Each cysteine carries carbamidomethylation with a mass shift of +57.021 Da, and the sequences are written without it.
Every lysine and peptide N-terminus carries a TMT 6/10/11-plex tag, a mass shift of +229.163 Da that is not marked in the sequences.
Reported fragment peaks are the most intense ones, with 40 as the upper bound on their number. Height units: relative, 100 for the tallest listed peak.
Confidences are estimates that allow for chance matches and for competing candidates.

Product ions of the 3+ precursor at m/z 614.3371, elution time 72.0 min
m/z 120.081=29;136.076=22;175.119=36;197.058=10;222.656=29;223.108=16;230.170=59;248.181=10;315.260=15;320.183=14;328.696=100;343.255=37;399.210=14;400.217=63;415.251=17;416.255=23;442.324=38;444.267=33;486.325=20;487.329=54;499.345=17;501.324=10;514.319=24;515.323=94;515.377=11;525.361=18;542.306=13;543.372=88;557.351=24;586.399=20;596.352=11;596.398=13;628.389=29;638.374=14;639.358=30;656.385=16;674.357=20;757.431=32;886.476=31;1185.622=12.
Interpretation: VDLAEELADPDRIR
Reliability: 99%
Calculated monoisotopic mass: 1839.9893 Da
Mass error: +0.1 ppm
Bond coverage: 8 of 13
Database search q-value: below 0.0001
Observed mass: 1839.989 Da
Order taken from the database: V1-D2, L7-D9, P10-D11, R12-I13
Peak assignments: 175.12 is y1+, 222.66 is y3++, 230.17 is intact tag, 320.18 is y5-NH3++, 328.70 is y5++, 444.27 is b2+, 542.31 is y4-NH3+, 557.35 is b3+, 628.39 is b4+, 638.37 is y5-H2O+, 639.36 is y5-NH3+, 656.39 is y5+, 757.43 is b5+, 886.48 is b6+, 1185.62 is b9+

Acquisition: Taxon: Drosophila melanogaster. The sample: extract: iPOND streptavidin pull-down of EdU-labelled nascent chromatin; multiplexed conditions: EdU pulse and thymidine chase replicates. Enzyme: trypsin. Fragmentation = HCD.